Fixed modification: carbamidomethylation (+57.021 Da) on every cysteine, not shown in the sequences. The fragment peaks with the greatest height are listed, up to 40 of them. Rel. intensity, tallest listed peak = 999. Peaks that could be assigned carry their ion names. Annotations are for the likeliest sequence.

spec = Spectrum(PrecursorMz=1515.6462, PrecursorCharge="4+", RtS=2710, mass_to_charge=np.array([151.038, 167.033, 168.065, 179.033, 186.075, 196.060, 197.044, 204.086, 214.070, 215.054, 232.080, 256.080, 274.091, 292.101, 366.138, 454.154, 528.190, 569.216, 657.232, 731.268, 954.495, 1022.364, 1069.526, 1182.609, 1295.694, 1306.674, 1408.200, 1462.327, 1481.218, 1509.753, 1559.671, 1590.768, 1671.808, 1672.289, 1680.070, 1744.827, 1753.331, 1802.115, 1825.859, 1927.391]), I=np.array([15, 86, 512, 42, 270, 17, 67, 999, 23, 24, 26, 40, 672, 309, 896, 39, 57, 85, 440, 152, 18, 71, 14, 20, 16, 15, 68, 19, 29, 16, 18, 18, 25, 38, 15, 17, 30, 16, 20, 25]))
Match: unassigned
Neutral mass: 6058.556 Da

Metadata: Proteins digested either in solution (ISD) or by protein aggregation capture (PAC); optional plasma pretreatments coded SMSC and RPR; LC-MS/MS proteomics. Proteolytic enzyme: trypsin. The fragments were produced by HCD.